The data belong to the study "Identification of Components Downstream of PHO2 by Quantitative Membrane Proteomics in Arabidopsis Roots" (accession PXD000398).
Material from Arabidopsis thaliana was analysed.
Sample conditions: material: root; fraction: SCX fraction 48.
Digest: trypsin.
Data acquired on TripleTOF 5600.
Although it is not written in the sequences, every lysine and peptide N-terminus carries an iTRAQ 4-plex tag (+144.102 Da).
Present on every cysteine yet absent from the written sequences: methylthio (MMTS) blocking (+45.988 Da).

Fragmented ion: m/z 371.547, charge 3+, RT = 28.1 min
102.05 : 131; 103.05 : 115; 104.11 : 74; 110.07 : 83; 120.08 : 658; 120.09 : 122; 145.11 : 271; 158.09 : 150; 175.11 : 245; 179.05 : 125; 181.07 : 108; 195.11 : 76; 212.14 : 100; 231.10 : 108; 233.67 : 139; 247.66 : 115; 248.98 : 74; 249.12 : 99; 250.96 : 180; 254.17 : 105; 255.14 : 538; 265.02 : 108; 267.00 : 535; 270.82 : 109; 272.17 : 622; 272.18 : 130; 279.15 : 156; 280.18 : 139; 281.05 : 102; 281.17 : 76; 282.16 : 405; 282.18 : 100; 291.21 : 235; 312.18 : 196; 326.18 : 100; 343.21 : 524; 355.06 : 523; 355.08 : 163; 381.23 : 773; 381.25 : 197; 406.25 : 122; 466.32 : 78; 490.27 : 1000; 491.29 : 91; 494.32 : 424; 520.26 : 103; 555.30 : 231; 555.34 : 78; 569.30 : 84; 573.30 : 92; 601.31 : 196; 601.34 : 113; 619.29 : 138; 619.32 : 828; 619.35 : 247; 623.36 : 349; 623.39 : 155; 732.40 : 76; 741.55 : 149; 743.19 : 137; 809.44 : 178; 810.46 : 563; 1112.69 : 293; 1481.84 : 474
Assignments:
* 272.17 = y2
* 343.21 = y3
* 490.27 = y4
* 619.32 = y5
* 732.40 = y6
* 282.16 = b1
* 381.23 = b2
* 494.32 = b3
* 247.66 = b3^2+
* 623.36 = b4
* 312.18 = b4^2+
* 158.09 = y1-17
* 326.18 = y3-17
* 601.31 = y5-18
* 254.17 = a1
* 466.32 = a3
Shortlist:
1. HVLEFAPR (confidence 99%)
Elemental formula: C49[13C]3H81N14[15N]O12 | Calculated mass: 1111.6260 Da | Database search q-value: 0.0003